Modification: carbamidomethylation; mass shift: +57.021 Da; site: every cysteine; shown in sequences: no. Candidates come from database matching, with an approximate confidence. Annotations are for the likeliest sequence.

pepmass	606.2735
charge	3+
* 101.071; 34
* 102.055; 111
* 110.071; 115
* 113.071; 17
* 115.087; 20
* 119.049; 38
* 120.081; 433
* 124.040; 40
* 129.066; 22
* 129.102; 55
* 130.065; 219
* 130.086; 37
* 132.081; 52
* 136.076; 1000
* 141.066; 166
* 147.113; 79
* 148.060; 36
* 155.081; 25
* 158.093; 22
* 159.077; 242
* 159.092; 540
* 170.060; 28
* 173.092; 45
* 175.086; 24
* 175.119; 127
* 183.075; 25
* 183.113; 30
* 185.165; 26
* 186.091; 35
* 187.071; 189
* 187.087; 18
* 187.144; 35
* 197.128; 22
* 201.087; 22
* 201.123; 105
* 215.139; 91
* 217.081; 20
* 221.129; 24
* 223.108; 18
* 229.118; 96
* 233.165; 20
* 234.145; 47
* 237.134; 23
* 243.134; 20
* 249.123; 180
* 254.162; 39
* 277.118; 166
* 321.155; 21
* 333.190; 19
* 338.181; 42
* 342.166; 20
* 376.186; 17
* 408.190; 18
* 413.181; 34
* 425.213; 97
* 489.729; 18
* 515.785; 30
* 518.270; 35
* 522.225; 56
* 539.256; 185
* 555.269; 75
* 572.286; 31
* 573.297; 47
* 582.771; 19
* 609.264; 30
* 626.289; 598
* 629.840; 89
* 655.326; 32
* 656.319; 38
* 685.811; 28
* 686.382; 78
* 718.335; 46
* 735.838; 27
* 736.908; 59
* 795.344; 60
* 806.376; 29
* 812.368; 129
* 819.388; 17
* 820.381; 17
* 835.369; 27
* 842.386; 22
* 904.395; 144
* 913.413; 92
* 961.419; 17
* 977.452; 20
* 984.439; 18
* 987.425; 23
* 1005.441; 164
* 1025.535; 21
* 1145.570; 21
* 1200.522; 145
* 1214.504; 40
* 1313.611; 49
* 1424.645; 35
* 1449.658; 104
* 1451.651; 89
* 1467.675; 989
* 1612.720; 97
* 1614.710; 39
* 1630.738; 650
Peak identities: y1+ = 175.119 | y2+ = 338.181 | y3+ = 425.213 | y4+ = 539.256 | y5+ = 626.289 | y6+ = 812.368 | y7+ = 913.413 | y10++ = 685.811 | y11+ = 1467.675 | y12+ = 1630.738 | b2+ = 187.071 | b7+ = 904.395 | b8+ = 1005.441 | y1-NH3+ = 158.093 | y2-NH3+ = 321.155 | y3-NH3+ = 408.190 | y4-NH3+ = 522.225 | y5-NH3+ = 609.264 | y6-NH3+ = 795.344 | y11-H2O+ = 1449.658 | y12-H2O+ = 1612.720 | b8-H2O+ = 987.425 | a2+ = 159.077 | a8+ = 977.452 | int DT = 217.081 | int PR = 254.162 | int PRWD = 555.269 | int PRWDT = 656.319 | imm. E = 102.055 | imm. Y = 136.076 | imm. W = 159.092
Hits:
1) GEYPRWDTWSNSYR - 99%
PTMs: none
Formula: C82H109N23O25
Intensity explained: 62%
Cleavages seen: 10 of 13
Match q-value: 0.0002
Taxon: Danio rerio
Precursor neutral mass: 1815.799 Da
Stretches of unproven order: G1-E2, R5-D7

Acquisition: Derived from Danio rerio. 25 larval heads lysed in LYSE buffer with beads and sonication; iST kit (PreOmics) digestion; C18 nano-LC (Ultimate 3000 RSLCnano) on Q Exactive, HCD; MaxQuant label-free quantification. Sample details: material: larval heads. Digestion protease: trypsin. Mass spectrometer used: Q Exactive. These are deconvoluted peaks, so an ion of higher charge, the precursor included, can appear at its 1+ m/z.